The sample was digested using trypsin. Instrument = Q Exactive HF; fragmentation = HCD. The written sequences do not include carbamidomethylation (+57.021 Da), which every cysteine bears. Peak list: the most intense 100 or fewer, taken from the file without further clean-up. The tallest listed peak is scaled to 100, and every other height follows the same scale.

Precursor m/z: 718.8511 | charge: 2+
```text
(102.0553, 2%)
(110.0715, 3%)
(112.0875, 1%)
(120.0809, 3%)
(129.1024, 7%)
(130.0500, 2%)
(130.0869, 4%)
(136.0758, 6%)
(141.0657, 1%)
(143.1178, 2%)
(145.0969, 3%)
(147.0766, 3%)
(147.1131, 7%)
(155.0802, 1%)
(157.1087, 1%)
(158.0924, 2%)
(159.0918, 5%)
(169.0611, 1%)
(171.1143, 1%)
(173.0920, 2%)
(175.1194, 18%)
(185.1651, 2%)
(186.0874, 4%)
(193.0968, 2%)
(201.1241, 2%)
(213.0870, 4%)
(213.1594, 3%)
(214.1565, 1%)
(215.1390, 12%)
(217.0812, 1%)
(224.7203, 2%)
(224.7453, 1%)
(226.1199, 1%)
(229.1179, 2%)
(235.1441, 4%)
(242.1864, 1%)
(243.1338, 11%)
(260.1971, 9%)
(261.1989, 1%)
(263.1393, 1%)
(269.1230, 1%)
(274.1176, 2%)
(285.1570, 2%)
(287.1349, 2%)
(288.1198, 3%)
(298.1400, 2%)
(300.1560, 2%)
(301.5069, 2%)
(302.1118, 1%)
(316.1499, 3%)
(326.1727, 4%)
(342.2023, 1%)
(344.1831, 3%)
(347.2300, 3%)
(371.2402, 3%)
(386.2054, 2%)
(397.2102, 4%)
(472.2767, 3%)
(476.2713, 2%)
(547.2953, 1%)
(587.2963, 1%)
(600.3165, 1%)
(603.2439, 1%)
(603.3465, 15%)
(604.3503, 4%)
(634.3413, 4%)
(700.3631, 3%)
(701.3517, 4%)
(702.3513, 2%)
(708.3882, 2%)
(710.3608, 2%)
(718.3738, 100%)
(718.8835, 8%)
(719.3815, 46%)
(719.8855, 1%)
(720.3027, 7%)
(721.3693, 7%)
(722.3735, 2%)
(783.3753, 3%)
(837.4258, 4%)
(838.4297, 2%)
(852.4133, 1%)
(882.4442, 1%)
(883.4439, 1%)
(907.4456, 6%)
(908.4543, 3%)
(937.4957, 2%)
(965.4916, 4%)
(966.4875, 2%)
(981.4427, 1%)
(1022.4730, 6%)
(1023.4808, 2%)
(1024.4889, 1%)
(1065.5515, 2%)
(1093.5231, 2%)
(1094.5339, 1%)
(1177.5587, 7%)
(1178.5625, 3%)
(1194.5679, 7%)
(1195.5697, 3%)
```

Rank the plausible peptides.
LETADWSSAESLK (prob. 99%)

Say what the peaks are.
- 147.1131: y1
- 260.1971: y2
- 347.2300: y3
- 476.2713: y4
- 634.3413: y6
- 721.3693: y7
- 907.4456: y8
- 1022.4730: y9
- 1093.5231: y10
- 1194.5679: y11
- 243.1338: b2
- 344.1831: b3
- 129.1024: y1-H2O
- 130.0869: y1-NH3
- 242.1864: y2-H2O
- 326.1727: b3-H2O
- 397.2102: b4-H2O
- 215.1390: a2
- 288.1198: int. TAD
- 102.0553: Imm-E
- 159.0918: Imm-W
- 261.1989: y2 isotope
- 722.3735: y7 isotope
- 908.4543: y8 isotope
- 1023.4808: y9 isotope
- 1024.4889: y9 2nd isotope
- 1094.5339: y10 isotope
- 1195.5697: y11 isotope
Probable co-eluting peptide: RVFASFEQPDLK, charge 2, m/z 718.88; its peaks: y4 472.2767, b6 708.3882, b7 837.4258, b8 965.4916, b10 1177.5587